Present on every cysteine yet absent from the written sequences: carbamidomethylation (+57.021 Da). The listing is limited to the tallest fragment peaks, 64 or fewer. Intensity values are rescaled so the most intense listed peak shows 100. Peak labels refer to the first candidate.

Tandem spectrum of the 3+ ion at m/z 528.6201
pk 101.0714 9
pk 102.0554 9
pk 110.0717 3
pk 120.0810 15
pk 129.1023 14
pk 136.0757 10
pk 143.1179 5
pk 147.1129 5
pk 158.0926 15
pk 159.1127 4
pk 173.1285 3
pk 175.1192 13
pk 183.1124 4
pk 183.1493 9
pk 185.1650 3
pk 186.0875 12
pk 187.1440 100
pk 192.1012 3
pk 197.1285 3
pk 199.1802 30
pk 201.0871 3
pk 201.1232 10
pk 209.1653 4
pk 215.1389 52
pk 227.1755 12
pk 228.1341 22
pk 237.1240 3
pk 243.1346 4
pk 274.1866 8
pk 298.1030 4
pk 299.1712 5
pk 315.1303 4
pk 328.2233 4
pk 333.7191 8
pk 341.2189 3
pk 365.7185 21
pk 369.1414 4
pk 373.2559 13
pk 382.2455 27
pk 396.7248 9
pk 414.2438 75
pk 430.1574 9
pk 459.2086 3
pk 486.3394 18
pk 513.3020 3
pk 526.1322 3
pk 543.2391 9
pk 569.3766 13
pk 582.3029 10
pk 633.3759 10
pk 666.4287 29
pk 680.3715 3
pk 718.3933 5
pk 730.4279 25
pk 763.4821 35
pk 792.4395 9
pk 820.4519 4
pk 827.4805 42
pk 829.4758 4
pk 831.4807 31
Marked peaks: y1+ = 175.1192; y2+ = 274.1866; y3+ = 373.2559; y4+ = 486.3394; y5+ = 633.3759; y6+ = 730.4279; y6++ = 365.7185; y7+ = 827.4805; y7++ = 414.2438; b2+ = 215.1389; b3+ = 328.2233; b5+ = 513.3020; y1-NH3+ = 158.0926; y5-CH4SO+ = 569.3766; y6-CH4SO+ = 666.4287; y6-CH4SO++ = 333.7191; y7-CH4SO+ = 763.4821; y7-CH4SO++ = 382.2455; b2-H2O+ = 197.1285; a2+ = 187.1440; int(NA) = 186.0875; int(LI-CO) = 199.1802; int(AE) = 201.0871; int(LI) = 227.1755; int(IN) = 228.1341; int(INA) = 299.1712; int(NAE) = 315.1303; int(LIN) = 341.2189; int(NAED) = 430.1574; E immonium = 102.0554
Proposed peptides:
1. TLINAEDPPM(ox)IVVR [secure]
Mods: oxidation on M10
Formula: C69H118N18O22S
Calculated monoisotopic mass: 1582.8389 Da
Error: -0.3 ppm
Organism: Mus musculus
Observed mass: 1582.838 Da

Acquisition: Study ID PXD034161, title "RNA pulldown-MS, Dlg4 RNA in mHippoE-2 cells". Sample: Mus musculus. Conditions of this sample: strain: mHippoE-2; material: hippocampal cell line lysate; extract: RNA pulldown, streptavidin-agarose, biotin elution. The digesting enzyme was trypsin. MS/MS acquired on Q Exactive HF.